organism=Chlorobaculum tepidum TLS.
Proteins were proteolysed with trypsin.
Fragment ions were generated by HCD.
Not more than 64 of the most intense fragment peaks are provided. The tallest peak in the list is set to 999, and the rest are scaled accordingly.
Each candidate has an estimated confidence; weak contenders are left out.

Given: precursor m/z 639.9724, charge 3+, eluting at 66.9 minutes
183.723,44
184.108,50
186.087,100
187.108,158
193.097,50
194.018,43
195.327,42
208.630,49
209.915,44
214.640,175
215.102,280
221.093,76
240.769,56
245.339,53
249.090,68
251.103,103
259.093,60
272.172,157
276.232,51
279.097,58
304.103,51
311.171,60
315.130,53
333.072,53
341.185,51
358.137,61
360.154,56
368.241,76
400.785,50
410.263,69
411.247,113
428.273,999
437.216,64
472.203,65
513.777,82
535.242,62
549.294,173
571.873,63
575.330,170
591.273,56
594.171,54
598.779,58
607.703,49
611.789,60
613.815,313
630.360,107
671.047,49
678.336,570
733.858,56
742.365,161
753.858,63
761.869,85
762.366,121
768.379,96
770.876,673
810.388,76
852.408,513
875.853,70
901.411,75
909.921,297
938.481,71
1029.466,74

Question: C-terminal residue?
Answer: It is arginine (R).

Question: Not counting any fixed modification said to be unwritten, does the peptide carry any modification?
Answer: No modifications to list.

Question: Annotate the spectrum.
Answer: y3 at 428.273; y3^2+ at 214.640; y10^2+ at 513.777; y11^2+ at 549.294; y12^2+ at 613.815; y13^2+ at 678.336; y14^2+ at 742.365; y15^2+ at 770.876; y16^2+ at 852.408; y17^2+ at 909.921; b2 at 215.102; y3-18 at 410.263; y3-17 at 411.247; y7-17 at 768.379; y9-17 at 938.481; y14-17^2+ at 733.858; y15-18^2+ at 761.869; y15-17^2+ at 762.366; y17-17^2+ at 901.411; b3-18 at 360.154; a2 at 187.108; internal GQ at 186.087; internal YG-28 at 193.097; internal YG at 221.093; internal DY-28 at 251.103; internal EE at 259.093; internal DY at 279.097; internal GQE at 315.130; internal QGGD at 358.137

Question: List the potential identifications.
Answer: VDYGQEEAAAVQGGDPRR
Reliability: very strong

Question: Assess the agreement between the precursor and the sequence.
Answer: The m/z should be 639.9732 in theory, so the error is -1.2 ppm.

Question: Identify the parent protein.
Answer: Glutamate synthase, small subunit (gltD-2, Q8KFC5), residues 345 to 362.

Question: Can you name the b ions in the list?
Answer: b2.

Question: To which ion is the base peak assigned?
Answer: At m/z 428.273: y3, corresponding to the last 3 residues (PRR), charge 1+.